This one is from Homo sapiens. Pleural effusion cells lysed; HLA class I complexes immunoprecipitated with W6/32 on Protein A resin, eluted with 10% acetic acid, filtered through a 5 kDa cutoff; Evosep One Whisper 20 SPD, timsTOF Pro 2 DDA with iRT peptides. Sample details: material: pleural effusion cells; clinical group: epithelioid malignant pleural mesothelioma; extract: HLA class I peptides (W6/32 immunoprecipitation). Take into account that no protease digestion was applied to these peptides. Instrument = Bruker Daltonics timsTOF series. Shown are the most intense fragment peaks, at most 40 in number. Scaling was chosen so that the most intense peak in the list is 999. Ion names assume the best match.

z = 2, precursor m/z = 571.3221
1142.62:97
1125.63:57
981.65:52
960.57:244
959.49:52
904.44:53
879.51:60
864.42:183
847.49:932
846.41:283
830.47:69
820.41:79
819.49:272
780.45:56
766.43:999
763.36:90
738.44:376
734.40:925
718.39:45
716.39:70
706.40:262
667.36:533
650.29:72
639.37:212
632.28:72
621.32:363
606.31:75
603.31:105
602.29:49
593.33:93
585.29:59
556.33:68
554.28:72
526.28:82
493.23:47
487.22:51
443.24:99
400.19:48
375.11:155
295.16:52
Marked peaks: y6 = 766.43; b7 = 847.49; b6 = 734.40; b5 = 621.32; a7 = 819.49; a6 = 706.40; b8 = 960.57; b5-H2O = 603.31; a5 = 593.33; b6-H2O = 716.39; b7-NH3 = 830.47; y7 = 879.51
Call: VYLNMILLY
How sure: 65%
Runners-up: KYSELIILY, 25%
The evidence is split between these peptides.